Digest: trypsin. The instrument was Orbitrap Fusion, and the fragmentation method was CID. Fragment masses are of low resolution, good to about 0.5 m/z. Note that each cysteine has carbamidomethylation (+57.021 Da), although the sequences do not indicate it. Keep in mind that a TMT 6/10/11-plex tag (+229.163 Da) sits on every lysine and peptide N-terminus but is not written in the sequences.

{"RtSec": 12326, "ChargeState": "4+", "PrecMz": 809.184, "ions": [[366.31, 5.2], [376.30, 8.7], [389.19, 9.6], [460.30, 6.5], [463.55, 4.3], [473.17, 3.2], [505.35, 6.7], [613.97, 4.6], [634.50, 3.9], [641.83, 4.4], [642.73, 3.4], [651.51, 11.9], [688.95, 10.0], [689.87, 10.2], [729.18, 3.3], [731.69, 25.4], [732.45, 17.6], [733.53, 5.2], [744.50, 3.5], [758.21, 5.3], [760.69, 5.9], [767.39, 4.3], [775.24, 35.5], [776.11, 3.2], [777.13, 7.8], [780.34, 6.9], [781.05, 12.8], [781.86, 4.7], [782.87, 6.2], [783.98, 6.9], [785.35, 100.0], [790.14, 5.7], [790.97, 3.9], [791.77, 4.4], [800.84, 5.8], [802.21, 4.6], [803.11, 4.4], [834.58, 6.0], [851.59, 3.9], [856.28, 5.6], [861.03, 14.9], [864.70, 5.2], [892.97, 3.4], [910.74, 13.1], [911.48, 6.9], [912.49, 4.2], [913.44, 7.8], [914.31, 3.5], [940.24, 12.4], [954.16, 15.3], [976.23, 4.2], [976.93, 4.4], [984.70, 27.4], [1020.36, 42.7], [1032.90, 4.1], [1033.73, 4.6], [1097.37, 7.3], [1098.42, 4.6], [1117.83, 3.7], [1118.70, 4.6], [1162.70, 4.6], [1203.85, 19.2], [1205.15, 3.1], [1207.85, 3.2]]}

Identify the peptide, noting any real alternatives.
ICKPLHELIM(ox)QLLEET(ph)PEEK
Estimated confidence: 98%
Could also be: -

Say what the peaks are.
{"376.30": "y1", "505.35": "y2", "634.50": "y3", "651.51": "b12(3+)", "688.95": "b13(3+)", "731.69": "y4", "775.24": "b15(3+)", "910.74": "b11-H2O(2+) or b18(3+)", "976.23": "b12(2+)", "1032.90": "b13(2+)", "1033.73": "y15-H3PO4(2+)", "1097.37": "b14(2+)", "1207.85": "b6"}

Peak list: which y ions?
y1, y2, y3 and y4.